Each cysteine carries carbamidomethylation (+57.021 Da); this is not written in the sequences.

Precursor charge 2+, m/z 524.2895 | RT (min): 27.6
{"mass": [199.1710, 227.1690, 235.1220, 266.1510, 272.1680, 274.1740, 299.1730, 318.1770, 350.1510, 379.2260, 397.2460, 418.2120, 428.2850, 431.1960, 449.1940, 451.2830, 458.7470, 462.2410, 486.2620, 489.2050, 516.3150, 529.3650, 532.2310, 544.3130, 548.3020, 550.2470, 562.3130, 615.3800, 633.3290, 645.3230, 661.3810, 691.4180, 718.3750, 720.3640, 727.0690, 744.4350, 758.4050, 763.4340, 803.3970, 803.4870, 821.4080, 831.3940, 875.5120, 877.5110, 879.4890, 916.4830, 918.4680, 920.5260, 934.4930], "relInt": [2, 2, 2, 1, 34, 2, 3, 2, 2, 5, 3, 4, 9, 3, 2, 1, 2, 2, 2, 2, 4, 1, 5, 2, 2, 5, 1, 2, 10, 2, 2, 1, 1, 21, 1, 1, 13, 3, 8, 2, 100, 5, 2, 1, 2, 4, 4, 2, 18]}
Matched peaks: y2 +PR = 272.1680; y4 +VD = 486.2620; y5 +F = 633.3290; y6 +S = 720.3640; y7 +T = 821.4080; y8 +L = 934.4930; b2 +IL = 227.1690; b5 +TSF = 562.3130; b6 +V = 661.3810; y4-NH3++ = 235.1220; y7-H2O = 803.3970; y8-H2O = 916.4830; y8-H2O++ = 458.7470; b4-H2O = 397.2460; b5-H2O = 544.3130; b7-H2O = 758.4050
Matches:
* ILTSFVDPR: 99%
Modifications: none; Formula: C48H78N12O14; Theoretical neutral mass: 1046.5760 Da; Precursor error: -11.1 ppm; Intensity explained: 73%; Source protein: SH3 domain-containing protein (PDIGIT_LOCUS4798, A0A9W4U964); Position in protein: 23-31; Neutral mass: 1046.564 Da; Residues whose order the peaks leave open: P8-R9

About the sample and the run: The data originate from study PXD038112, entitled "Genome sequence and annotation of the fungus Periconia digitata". Derived from Periconia digitata. Conditions of this sample: strain: Y3 (CNCM I-4278); material: mycelium. Peptides were produced with trypsin as the protease. Acquisition was done on timsTOF Pro.